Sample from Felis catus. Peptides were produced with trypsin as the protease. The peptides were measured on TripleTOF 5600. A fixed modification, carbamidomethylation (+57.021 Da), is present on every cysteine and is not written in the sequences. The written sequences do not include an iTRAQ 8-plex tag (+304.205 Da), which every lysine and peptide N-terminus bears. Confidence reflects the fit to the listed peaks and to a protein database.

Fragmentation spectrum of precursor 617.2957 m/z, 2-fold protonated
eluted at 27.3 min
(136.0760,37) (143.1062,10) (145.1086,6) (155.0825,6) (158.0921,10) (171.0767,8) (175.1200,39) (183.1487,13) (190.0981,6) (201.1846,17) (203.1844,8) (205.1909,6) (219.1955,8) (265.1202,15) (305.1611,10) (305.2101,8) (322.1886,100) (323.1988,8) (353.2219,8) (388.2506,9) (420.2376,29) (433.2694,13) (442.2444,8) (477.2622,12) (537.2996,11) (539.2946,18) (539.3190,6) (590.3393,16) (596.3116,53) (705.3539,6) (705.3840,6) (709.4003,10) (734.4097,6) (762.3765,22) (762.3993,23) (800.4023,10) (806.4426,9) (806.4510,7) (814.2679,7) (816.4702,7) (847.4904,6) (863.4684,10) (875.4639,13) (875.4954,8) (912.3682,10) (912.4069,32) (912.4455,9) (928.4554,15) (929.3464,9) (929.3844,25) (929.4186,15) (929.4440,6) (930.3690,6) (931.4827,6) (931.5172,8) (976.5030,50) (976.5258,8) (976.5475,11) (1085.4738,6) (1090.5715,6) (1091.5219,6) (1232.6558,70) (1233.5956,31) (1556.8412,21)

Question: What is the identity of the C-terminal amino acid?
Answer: Arginine, i.e. R.

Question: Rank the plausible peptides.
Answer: TMMEDFR
Estimated confidence: fairly confident

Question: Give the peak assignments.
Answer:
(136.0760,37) [?] (143.1062,10) [?] (145.1086,6) [?] (155.0825,6) [?] (158.0921,10) [y1-NH3] (171.0767,8) [?] (175.1200,39) [y1] (183.1487,13) [?] (190.0981,6) [?] (201.1846,17) [?] (203.1844,8) [?] (205.1909,6) [?] (219.1955,8) [?] (265.1202,15) [?] (305.1611,10) [y2-NH3] (305.2101,8) [cleaved tag] (322.1886,100) [y2] (323.1988,8) [?] (353.2219,8) [?] (388.2506,9) [?] (420.2376,29) [?] (433.2694,13) [?] (442.2444,8) [?] (477.2622,12) [?] (537.2996,11) [b2] (539.2946,18) [?] (539.3190,6) [?] (590.3393,16) [?] (596.3116,53) [?] (705.3539,6) [?] (705.3840,6) [?] (709.4003,10) [?] (734.4097,6) [?] (762.3765,22) [?] (762.3993,23) [?] (800.4023,10) [?] (806.4426,9) [?] (806.4510,7) [?] (814.2679,7) [?] (816.4702,7) [?] (847.4904,6) [?] (863.4684,10) [?] (875.4639,13) [?] (875.4954,8) [?] (912.3682,10) [?] (912.4069,32) [b5] (912.4455,9) [?] (928.4554,15) [?] (929.3464,9) [?] (929.3844,25) [?] (929.4186,15) [?] (929.4440,6) [?] (930.3690,6) [?] (931.4827,6) [?] (931.5172,8) [?] (976.5030,50) [?] (976.5258,8) [?] (976.5475,11) [?] (1085.4738,6) [?] (1090.5715,6) [?] (1091.5219,6) [?] (1232.6558,70) [?] (1233.5956,31) [p] (1556.8412,21) [?]

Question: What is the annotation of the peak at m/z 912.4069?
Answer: Ion: b5. m/z: 912.4069. Corresponds to the first 5 residues (TMMED), charge 1+.

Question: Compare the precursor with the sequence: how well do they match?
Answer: The theoretical value, m/z 617.2991, yields a relative error of -5.5 ppm.

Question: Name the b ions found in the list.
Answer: b2 and b5.